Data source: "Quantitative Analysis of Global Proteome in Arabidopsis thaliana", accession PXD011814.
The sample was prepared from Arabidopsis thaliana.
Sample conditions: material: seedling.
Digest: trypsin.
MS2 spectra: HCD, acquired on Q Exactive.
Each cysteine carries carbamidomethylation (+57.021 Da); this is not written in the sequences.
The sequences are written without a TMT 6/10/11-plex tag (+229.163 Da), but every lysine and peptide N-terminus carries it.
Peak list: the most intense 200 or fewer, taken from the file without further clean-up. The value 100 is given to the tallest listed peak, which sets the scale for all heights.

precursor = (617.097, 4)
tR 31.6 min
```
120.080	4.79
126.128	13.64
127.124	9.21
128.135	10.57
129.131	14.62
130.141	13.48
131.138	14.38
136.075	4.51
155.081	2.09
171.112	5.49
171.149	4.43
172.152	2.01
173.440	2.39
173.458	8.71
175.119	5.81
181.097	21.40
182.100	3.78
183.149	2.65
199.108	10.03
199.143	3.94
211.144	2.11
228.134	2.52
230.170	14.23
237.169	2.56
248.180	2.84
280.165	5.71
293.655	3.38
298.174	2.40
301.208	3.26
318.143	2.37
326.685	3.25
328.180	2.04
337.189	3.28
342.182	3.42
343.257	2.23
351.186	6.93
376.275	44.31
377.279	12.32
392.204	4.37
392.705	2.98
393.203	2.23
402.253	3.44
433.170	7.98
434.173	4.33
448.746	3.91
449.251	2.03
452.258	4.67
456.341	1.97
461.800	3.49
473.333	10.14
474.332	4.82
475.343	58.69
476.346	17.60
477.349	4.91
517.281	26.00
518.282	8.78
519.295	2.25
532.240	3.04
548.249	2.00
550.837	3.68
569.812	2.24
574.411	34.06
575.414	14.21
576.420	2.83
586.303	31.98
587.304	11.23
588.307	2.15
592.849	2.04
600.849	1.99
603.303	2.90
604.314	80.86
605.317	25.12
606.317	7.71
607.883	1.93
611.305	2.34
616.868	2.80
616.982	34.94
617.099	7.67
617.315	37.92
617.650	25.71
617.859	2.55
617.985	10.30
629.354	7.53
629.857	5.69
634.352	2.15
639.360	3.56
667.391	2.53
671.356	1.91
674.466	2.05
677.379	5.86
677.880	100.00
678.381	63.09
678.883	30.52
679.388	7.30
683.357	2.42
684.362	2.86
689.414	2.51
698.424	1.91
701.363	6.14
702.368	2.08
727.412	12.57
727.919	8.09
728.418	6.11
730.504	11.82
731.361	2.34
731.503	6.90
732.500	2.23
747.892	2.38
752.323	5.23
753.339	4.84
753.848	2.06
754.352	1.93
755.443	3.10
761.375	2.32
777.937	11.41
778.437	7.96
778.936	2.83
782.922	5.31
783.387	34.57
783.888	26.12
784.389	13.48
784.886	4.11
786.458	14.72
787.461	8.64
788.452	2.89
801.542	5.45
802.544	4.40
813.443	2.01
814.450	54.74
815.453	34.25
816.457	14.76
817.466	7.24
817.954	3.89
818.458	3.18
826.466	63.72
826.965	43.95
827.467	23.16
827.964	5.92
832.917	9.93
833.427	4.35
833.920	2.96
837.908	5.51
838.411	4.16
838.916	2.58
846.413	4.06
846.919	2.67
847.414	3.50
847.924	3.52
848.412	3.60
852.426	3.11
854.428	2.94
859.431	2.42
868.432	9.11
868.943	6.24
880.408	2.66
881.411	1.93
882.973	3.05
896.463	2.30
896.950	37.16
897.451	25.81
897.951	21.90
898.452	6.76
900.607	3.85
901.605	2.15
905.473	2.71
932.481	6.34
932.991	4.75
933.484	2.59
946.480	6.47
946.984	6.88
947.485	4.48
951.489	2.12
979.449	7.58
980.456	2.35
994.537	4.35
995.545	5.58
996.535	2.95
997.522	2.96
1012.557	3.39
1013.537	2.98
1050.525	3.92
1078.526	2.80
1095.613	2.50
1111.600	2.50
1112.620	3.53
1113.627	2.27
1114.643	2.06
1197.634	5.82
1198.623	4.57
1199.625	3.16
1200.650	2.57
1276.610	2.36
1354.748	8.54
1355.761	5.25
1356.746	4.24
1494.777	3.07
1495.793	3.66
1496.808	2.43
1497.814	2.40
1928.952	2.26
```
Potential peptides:
1) ATDSPLPTVPGYDVAGVVVK and a sodium ion in place of a proton (+21.982 Da), position not fixed by the fragments: highly likely, 90%
Assignments: reporter ion 126.128, reporter ion 127.124, reporter ion 128.135, reporter ion 129.131, reporter ion 130.141, reporter ion 131.138, imm(Y) 136.075, int PG 155.081, int VA 171.112, int VV-CO 171.149, int PT-H2O 181.097, int PT-H2O isotope 182.100, int PL-CO 183.149, int PT 199.108, int VV 199.143, int PL 211.144, int VAG 228.134, intact tag 230.170, int SPL-H2O 280.165, int SPL 298.174, b1 301.208, int PGY 318.143, y1 376.275, y1 isotope 377.279, b2 402.253, y2 475.343, y2 isotope 476.346, y2 2nd isotope 477.349, b3 517.281, b3 isotope 518.282, y3 574.411, y3 isotope 575.414, y3 2nd isotope 576.420, b4-H2O 586.303, b4-H2O isotope 587.304, b4-H2O 2nd isotope 588.307, y9++ 600.849, b4 604.314, b4 isotope 605.317, b4 2nd isotope 606.317, precursor++++ 617.099, y10++ 629.354, y10++ isotope 629.857, y11++ 677.880, y11++ isotope 678.381, y11++ 2nd isotope 678.883, y11++ 3rd isotope 679.388, b5-H2O 683.357, b5 701.363, b5 isotope 702.368, y12++ 727.412, y12++ isotope 727.919, y12++ 2nd isotope 728.418, y5 730.504, y5 isotope 731.503, y5 2nd isotope 732.500, y13++ 777.937, y13++ isotope 778.437, y13++ 2nd isotope 778.936, a6 786.458, a6 isotope 787.461, y6 801.542, y6 isotope 802.544, b6 814.450, b6 isotope 815.453, b6 2nd isotope 816.457, b6 3rd isotope 817.466, y14-NH3++ 817.954, y14-NH3++ isotope 818.458, y14++ 826.466, y14++ isotope 826.965, y14++ 2nd isotope 827.467, y14++ 3rd isotope 827.964, y7 900.607, y7 isotope 901.605, b8-H2O 994.537, b8 1012.557, y11 1354.748, y11 isotope 1355.761